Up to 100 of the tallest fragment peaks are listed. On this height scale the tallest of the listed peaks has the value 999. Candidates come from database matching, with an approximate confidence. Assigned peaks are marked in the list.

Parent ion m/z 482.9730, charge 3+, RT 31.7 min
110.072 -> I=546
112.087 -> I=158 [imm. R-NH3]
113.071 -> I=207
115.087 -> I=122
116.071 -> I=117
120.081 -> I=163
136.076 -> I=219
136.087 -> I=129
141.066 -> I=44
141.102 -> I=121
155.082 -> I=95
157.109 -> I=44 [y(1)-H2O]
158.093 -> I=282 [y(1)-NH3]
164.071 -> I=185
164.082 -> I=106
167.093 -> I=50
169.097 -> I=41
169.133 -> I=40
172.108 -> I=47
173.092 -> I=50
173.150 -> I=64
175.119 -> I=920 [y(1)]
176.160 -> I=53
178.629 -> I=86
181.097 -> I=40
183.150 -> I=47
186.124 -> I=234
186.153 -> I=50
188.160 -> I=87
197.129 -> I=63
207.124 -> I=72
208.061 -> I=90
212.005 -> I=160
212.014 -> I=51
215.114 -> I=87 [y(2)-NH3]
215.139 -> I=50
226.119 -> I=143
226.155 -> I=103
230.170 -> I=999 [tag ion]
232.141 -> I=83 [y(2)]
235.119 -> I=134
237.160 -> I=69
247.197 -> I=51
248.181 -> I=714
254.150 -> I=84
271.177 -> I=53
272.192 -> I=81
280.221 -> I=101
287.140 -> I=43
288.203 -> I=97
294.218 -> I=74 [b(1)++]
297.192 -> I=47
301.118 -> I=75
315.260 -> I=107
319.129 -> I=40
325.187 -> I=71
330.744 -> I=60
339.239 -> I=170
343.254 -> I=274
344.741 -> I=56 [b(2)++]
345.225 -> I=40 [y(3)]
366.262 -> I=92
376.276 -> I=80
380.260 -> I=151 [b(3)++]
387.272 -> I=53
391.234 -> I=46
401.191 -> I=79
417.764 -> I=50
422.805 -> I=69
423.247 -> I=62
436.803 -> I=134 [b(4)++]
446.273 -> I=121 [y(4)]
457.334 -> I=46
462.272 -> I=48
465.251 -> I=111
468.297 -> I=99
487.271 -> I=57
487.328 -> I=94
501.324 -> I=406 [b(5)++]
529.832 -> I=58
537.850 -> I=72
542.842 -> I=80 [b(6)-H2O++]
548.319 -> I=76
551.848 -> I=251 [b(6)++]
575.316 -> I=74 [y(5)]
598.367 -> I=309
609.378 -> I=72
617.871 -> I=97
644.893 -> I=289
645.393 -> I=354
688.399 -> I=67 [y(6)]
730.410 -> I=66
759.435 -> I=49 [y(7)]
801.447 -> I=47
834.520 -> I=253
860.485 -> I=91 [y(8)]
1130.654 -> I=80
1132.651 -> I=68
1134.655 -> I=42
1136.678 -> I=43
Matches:
  [TMT6plex]-K[TMT6plex]TALETIGR | secure, 99%
Modifications: a TMT 6/10/11-plex tag on the N-terminus and a TMT 6/10/11-plex tag on K1
Elemental formula: C58[13C]8H117N15[15N]2O18
Calculated mass: 1445.8972 Da
Error: +0.0 ppm
Cleavages seen: 8 of 8
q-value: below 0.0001
Protein: Large ribosomal subunit protein bL9 (rplI, Q31K30)
Organism: Synechococcus elongatus
Observed mass: 1445.897 Da

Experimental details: The biological source of the sample is Synechococcus elongatus PCC 7942 = FACHB-805. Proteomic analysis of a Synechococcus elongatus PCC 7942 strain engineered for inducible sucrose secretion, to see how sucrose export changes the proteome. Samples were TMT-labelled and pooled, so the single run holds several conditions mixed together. Sample conditions: strain: PCC 7942. Digested with trypsin. Acquired on Q Exactive HF.